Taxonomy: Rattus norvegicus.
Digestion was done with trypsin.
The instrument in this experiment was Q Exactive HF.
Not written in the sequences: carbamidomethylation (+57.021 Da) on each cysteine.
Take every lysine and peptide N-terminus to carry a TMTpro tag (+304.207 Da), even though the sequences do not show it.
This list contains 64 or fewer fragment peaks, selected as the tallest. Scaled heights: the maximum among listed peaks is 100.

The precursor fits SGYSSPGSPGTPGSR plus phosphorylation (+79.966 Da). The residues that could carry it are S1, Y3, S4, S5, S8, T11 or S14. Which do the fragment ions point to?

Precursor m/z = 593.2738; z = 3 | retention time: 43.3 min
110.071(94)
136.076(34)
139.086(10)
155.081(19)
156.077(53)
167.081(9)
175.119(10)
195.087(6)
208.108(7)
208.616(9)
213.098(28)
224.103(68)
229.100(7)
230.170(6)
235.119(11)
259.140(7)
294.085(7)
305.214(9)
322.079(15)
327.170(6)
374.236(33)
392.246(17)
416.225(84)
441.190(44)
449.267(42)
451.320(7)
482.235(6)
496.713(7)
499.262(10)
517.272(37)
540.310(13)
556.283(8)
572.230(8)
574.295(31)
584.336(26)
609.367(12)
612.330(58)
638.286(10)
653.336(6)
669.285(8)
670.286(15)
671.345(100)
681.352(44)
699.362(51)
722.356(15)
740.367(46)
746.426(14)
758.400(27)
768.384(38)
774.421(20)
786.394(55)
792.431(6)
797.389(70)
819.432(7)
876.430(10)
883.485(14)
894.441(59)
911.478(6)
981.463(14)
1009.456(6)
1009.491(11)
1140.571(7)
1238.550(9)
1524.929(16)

The site is S8, and the peptide is written SGYSSPGS[Phospho]PGTPGSR. y_10^2 at 496.713 and b_5 at 786.394 will fit S8 but will not fit S5. The assignment to S8 agrees with y_5 at 517.272, y_6 at 574.295 and y_7 at 671.345, while the assignment to T11 does not. Fits S8, not S4: y_10^2 at 496.713, b_4 at 699.362 and b_5 at 786.394.

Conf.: very high
Fragment annotation: [(175.12, "y_1"), (416.23, "y_4"), (208.62, "y_4^2"), (517.27, "y_5"), (259.14, "y_5^2"), (574.30, "y_6"), (671.35, "y_7"), (496.71, "y_10^2"), (392.25, "b_1"), (449.27, "b_2"), (612.33, "b_3"), (699.36, "b_4"), (786.39, "b_5"), (499.26, "y_5-H2O"), (556.28, "y_6-H2O"), (653.34, "y_7-H2O"), (327.17, "y_7-H2O^2"), (740.37, "y_8-H3PO4"), (797.39, "y_9-H3PO4"), (894.44, "y_10-H3PO4"), (681.35, "b_4-H2O"), (768.38, "b_5-H2O"), (1009.49, "b_8-H3PO4"), (584.34, "a_3"), (758.40, "a_5"), (155.08, "int(PG)"), (322.08, "int(PGS[Phospho])"), (136.08, "imm(Y)"), (305.21, "cleaved tag")]